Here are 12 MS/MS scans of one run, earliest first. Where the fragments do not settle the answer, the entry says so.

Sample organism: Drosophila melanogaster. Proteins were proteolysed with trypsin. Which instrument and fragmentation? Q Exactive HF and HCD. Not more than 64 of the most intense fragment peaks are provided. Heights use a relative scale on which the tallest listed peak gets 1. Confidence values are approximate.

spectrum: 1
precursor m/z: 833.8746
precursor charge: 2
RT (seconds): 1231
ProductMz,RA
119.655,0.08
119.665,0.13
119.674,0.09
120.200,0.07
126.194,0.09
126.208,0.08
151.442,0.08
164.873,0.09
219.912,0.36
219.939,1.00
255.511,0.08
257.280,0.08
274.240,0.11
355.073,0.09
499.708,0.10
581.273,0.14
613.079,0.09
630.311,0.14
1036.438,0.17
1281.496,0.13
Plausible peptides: {"KKEDEPEGGDGGYER as its M+1 isotope": "60%"}
Measured neutral mass: 1665.735 Da (M+1 peak)
What each peak is:
581.273,y5
630.311,b5
1036.438,y10

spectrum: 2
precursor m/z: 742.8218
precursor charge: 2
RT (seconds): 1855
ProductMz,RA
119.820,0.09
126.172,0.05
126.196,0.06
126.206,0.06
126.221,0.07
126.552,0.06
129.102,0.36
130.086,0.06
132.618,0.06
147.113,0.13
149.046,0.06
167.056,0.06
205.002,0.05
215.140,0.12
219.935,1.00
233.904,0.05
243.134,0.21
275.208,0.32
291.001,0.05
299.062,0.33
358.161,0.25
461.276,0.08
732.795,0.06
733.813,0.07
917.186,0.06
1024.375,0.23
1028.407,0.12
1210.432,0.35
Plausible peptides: {"IEDVGEDEDADKK, carrying a sodium ion in place of a proton (+21.982 Da) at an undetermined site": "90%"}
Measured neutral mass: 1483.629 Da
What each peak is:
129.102,y1-H2O
130.086,y1-NH3
147.113,y1
215.140,a2
243.134,b2
275.208,y2
358.161,b3
461.276,y4
733.813,prec-H2O²⁺
1024.375,b9
1028.407,y9
1210.432,b11

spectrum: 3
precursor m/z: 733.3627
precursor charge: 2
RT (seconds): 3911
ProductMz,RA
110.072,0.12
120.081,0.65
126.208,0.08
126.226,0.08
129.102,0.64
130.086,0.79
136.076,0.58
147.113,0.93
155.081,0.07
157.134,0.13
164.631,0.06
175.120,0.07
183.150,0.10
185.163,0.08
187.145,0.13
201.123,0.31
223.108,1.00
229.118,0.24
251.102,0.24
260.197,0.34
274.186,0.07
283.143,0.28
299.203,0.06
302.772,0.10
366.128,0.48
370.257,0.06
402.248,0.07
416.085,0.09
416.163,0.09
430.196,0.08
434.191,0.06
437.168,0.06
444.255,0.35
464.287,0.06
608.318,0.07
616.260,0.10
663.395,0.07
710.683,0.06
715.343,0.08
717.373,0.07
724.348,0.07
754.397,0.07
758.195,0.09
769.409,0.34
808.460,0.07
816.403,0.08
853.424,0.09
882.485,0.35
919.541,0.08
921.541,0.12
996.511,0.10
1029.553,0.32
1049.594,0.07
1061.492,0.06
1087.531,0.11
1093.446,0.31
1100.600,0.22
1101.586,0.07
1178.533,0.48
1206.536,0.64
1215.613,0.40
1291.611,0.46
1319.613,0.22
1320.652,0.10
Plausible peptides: {"SYDAFLASESLIK, carrying a sodium ion in place of a proton (+21.982 Da) at an undetermined site": "90%"}
Measured neutral mass: 1464.711 Da
What each peak is:
120.081,imm. F
129.102,y1-H2O
130.086,y1-NH3
136.076,imm. Y
147.113,y1
201.123,internal SL
223.108,a2
251.102,b2
260.197,y2
366.128,b3
437.168,b4
608.318,y11²⁺
724.348,prec-H2O²⁺
769.409,y7
882.485,y8
1029.553,y9
1093.446,b10
1100.600,y10
1178.533,a11
1206.536,b11
1215.613,y11
1291.611,a12
1319.613,b12

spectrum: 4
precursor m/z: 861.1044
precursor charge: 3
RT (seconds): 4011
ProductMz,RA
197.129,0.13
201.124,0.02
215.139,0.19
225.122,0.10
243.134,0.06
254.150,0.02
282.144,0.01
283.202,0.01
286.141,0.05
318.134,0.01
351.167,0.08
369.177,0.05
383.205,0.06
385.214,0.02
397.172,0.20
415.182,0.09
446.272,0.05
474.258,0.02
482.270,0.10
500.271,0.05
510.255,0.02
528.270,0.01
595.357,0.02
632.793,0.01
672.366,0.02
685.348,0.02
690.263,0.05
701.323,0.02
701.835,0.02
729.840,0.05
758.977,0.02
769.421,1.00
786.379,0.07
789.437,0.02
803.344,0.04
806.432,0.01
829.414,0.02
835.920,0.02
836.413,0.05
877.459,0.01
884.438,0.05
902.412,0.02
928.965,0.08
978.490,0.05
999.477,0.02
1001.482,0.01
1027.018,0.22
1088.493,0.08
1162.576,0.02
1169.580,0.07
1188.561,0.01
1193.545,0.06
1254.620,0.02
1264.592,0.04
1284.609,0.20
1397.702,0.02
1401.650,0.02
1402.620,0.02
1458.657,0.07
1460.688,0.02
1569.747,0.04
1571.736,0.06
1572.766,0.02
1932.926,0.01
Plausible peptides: {"ELGDLPVWVIGHAGHDDPPEASIR as its M+1 isotope": "99%"}
Mods: none; Formula: C115H174N32O36; Calculated monoisotopic mass: 2579.2769 Da; Explained intensity: 75%; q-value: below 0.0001; Measured neutral mass: 2580.291 Da (M+1 peak)
What each peak is:
197.129,internal PV
201.124,internal SI
215.139,a2
225.122,b2-H2O
243.134,b2
282.144,b3-H2O
286.141,internal LGD
383.205,internal PVW
385.214,y7²⁺
397.172,b4-H2O
415.182,b4
446.272,y4
500.271,a5
510.255,b5-H2O
528.270,b5
595.357,internal PVWVI
632.793,y12²⁺
672.366,y6
701.323,y13²⁺
729.840,y14²⁺
769.421,y7
786.379,y15²⁺
835.920,y16²⁺
884.438,y8
928.965,y17²⁺
978.490,y18²⁺
999.477,y9
1027.018,y19²⁺
1169.580,y22²⁺
1193.545,y11
1264.592,y12
1401.650,y13
1458.657,y14
1571.736,y15

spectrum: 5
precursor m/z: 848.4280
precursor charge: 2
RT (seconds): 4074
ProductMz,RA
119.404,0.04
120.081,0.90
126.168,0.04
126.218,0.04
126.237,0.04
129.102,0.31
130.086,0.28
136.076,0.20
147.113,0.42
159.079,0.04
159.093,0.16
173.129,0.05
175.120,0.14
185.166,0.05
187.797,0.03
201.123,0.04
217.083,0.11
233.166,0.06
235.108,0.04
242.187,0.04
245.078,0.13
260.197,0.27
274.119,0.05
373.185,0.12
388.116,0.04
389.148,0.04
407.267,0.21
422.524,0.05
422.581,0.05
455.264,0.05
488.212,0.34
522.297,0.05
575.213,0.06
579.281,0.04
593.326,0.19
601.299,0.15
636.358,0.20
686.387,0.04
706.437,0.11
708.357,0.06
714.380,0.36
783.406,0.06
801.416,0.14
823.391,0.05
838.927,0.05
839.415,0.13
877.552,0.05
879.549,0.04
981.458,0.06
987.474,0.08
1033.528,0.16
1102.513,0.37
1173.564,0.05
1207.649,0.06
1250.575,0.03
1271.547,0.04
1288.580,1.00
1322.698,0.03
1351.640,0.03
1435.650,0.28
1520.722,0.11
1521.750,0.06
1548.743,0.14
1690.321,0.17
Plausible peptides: {"RTDDIISWDADFLK as its M+1 isotope": "99%"}
Mods: none; Formula: C76H115N19O25; Calculated monoisotopic mass: 1693.8312 Da; Explained intensity: 77%; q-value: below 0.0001; Measured neutral mass: 1694.841 Da (M+1 peak)
What each peak is:
120.081,imm. F
129.102,y1-H2O
130.086,y1-NH3
147.113,y1
159.093,imm. W
173.129,internal IS-CO
201.123,internal IS
217.083,internal TD
242.187,y2-H2O
260.197,y2
274.119,internal SW
373.185,b3
389.148,internal SWD
407.267,y3
488.212,b4
522.297,y4
593.326,y5
601.299,b5
686.387,a6
708.357,y6
714.380,b6
783.406,b7-H2O
801.416,b7
838.927,prec-H2O²⁺
839.415,prec-NH3²⁺
981.458,y8
987.474,b8
1102.513,b9
1173.564,b10
1207.649,y10
1271.547,b11-NH3
1288.580,b11
1435.650,b12
1520.722,y13-H2O
1548.743,b13

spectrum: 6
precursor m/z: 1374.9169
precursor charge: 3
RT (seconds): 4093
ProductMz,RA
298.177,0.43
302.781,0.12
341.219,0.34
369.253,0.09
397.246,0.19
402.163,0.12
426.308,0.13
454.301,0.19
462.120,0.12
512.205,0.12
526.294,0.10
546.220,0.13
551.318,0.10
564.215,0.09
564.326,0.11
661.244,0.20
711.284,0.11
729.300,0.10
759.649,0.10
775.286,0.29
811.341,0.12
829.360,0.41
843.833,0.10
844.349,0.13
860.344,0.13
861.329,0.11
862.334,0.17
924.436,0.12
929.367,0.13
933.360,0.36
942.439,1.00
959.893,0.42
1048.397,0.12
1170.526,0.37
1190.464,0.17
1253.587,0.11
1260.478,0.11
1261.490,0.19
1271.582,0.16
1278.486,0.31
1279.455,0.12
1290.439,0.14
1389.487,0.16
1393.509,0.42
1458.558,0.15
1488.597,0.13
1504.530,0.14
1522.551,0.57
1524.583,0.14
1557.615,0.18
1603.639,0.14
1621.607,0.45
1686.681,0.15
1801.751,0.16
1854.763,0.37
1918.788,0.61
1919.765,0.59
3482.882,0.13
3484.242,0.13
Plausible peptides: {"LGLGIDEDEPMTTDDAQSAGDAPSLVEDTEDASHM(+15.99)EEVD as its M+2 isotope": "90%"}
Mods: oxidation on M35; Formula: C166H258N42O76S2; Calculated monoisotopic mass: 4119.7056 Da; Explained intensity: 64%; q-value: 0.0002; Measured neutral mass: 4121.729 Da (M+2 peak)
What each peak is:
298.177,internal PSL
341.219,b4
397.246,internal PSLV
402.163,internal DAQS
426.308,a5
454.301,b5
546.220,internal PMTTD
551.318,b6-H2O
661.244,internal PMTTDD
775.286,y6
862.334,y7
924.436,b9-H2O
933.360,y8
942.439,b9
959.893,y17²⁺
1048.397,y9
1170.526,b11
1253.587,b12-H2O
1260.478,y11-H2O
1261.490,y11-H2O 13C
1271.582,b12
1278.486,y11
1393.509,y12
1458.558,y13-CH4SO
1504.530,y13-H2O
1522.551,y13
1557.615,y14-CH4SO
1621.607,y14
1801.751,b17
1918.788,y17

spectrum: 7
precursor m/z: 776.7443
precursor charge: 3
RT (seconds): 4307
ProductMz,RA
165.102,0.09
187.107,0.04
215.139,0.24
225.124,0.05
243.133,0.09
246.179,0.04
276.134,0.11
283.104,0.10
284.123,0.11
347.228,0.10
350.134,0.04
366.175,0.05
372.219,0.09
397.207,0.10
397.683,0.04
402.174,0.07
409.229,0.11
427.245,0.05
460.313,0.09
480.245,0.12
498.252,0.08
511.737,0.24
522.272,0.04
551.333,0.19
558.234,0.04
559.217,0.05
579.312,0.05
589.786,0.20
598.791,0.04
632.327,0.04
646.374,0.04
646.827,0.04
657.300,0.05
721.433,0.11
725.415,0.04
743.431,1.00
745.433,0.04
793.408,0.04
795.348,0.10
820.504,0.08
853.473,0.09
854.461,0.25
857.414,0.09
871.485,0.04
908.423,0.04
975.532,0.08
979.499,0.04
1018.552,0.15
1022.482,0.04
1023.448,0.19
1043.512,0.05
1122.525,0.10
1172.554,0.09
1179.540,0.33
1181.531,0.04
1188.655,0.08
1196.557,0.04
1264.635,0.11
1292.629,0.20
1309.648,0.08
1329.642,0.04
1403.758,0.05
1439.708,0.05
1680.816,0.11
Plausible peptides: {"QGNFEVHLDVGLFQPGELTVK as its M+1 isotope": "90%"}
Mods: none; Formula: C106H163N27O32; Calculated monoisotopic mass: 2326.1957 Da; Explained intensity: 72%; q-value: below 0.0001; Measured neutral mass: 2327.211 Da (M+1 peak)
What each peak is:
215.139,internal LT
225.124,internal EL-H2O
243.133,internal EL
246.179,y2
276.134,internal FQ
283.104,b3-NH3
284.123,internal PGE
347.228,y3
366.175,internal EVH
372.219,y7²⁺
397.207,internal PGEL
397.683,b7-H2O²⁺
427.245,y8-H2O²⁺
460.313,y4
498.252,internal PGELT
511.737,b9-H2O²⁺
558.234,b5-H2O
559.217,b5-NH3
589.786,b11-H2O²⁺
598.791,b11²⁺
646.374,y6
657.300,b6-H2O
725.415,y7-H2O
743.431,y7
795.348,b7-NH3
853.473,y8-H2O
854.461,y8-NH3
871.485,y8
908.423,b8-NH3
1018.552,y9
1023.448,b9-NH3
1122.525,b10-NH3
1179.540,b11-NH3
1188.655,y11
1196.557,b11
1292.629,b12-NH3
1309.648,b12
1439.708,b13-NH3

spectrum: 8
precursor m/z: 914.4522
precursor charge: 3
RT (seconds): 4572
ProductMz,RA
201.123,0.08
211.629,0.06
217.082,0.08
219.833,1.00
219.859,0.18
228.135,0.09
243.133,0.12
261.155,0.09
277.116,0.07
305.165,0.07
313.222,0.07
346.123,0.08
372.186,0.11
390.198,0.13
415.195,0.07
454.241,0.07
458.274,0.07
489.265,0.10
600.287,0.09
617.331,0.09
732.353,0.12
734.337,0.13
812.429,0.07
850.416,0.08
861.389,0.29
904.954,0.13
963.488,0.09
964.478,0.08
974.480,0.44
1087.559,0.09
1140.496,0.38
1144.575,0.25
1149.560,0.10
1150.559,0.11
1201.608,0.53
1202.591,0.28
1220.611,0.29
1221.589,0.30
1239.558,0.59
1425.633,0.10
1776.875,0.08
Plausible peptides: {"ELYGHPDNVDVWLGGILEDQVEGGK as its M+2 isotope": "99%"}
Mods: none; Formula: C122H183N31O41; Calculated monoisotopic mass: 2738.3188 Da; Explained intensity: 51%; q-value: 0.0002; Measured neutral mass: 2740.335 Da (M+2 peak)
What each peak is:
228.135,internal QV
243.133,b2
261.155,y3
372.186,y4-H2O
390.198,y4
489.265,y5
600.287,b5
617.331,y6
732.353,y7
861.389,y8
964.478,y18²⁺
974.480,y9
1087.559,y10
1140.496,b10
1144.575,y11
1201.608,y12
1239.558,b11
1425.633,b12

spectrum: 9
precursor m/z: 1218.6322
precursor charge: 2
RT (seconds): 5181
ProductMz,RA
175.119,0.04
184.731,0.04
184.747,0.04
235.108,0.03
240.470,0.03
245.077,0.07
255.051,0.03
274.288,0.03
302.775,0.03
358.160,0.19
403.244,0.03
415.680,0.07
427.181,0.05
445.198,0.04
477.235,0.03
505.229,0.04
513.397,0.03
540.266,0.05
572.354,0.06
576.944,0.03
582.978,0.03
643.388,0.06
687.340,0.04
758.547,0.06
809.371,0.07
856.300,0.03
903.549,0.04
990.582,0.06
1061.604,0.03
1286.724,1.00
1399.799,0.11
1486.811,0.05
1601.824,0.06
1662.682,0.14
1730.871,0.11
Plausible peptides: {"DELFSLEDSLPQASFIAGLNLR as its M+1 isotope": "99%"}
Mods: none; Formula: C109H171N27O36; Calculated monoisotopic mass: 2434.2380 Da; Explained intensity: 65%; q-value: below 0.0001; Measured neutral mass: 2435.250 Da (M+1 peak)
What each peak is:
175.119,y1
235.108,internal FS
245.077,b2
358.160,b3
477.235,a4
505.229,b4
572.354,y5
643.388,y6
687.340,b6-H2O
903.549,y8
990.582,y9
1061.604,y10
1286.724,y12
1399.799,y13
1486.811,y14

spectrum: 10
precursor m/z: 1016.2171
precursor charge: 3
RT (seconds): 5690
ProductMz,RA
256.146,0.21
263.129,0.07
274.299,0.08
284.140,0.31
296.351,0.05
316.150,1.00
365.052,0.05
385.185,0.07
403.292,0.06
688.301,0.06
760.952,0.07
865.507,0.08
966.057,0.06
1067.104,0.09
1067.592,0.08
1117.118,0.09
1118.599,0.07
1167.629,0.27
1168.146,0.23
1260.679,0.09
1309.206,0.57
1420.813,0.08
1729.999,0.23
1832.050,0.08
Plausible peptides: {"SIDIPWTTSDVTPLVEIYRQVMLQLK as its M+1 isotope": "90%"}
Mods: none; Formula: C139H225N33O41S; Calculated monoisotopic mass: 3044.6256 Da; Explained intensity: 74%; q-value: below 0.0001; Measured neutral mass: 3045.629 Da (M+1 peak)
What each peak is:
256.146,internal PW-CO
284.140,internal PW
316.150,b3
385.185,internal PWT
865.507,y14²⁺
1117.118,y19²⁺
1167.629,y20²⁺
1260.679,y21²⁺
1309.206,y22²⁺
1420.813,y11
1729.999,y14

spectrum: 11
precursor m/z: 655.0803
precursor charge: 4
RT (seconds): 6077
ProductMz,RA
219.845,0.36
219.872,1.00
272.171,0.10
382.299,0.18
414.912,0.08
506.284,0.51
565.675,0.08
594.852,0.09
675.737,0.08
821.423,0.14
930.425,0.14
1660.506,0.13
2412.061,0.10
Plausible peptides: {"QMEAILDEVM(+15.99)SGVLNFLSDPHPR as its M+3 isotope": "50%", "QM(+15.99)EAILDEVMSGVLNFLSDPHPR as its M+3 isotope": "5%"}
Localization is not certain.
Measured neutral mass: 2616.292 Da (M+3 peak)
What each peak is for the leading candidate:
272.171,y2
506.284,y4
821.423,y7
930.425,b8

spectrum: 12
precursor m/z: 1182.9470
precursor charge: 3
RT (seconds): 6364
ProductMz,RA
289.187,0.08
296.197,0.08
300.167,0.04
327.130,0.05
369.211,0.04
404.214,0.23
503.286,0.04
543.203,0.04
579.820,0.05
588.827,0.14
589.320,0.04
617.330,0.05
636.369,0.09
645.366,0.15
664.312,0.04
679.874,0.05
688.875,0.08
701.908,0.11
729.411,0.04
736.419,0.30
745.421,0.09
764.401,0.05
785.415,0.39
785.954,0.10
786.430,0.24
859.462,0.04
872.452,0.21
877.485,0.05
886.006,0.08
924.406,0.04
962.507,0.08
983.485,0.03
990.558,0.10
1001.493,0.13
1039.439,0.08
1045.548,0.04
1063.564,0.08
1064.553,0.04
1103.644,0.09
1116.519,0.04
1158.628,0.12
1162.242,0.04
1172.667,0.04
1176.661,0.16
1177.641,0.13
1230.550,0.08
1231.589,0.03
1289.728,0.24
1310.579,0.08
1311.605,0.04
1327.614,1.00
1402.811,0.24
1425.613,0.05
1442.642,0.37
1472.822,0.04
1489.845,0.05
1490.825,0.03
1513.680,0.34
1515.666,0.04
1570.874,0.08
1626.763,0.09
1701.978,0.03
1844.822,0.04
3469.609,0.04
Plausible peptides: {"WLPVHTVETILISVISMLADPNDESPANVDAAK as its M+1 isotope": "99%"}
Mods: none; Formula: C158H253N39O51S; Calculated monoisotopic mass: 3544.8123 Da; Explained intensity: 76%; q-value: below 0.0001; Measured neutral mass: 3545.819 Da (M+1 peak)
What each peak is:
289.187,y3
300.167,b2
327.130,internal DPN
404.214,y4
503.286,y5
543.203,internal PNDES
579.820,b10-H2O²⁺
588.827,b10²⁺
617.330,y6
636.369,b11-H2O²⁺
645.366,b11²⁺
664.312,y13²⁺
701.908,b12²⁺
736.419,b13-H2O²⁺
745.421,b13²⁺
785.415,y8
785.954,b14-H2O²⁺
872.452,y9
886.006,b16-H2O²⁺
962.507,b8
983.485,y10-H2O
1001.493,y10
1045.548,b9-H2O
1063.564,b9
1116.519,y11
1158.628,b21²⁺
1230.550,y12
1289.728,b11
1310.579,y13-NH3
1327.614,y13
1402.811,b12
1425.613,y14-NH3
1442.642,y14
1489.845,b13
1513.680,y15
1626.763,y16
1701.978,b15
1844.822,y18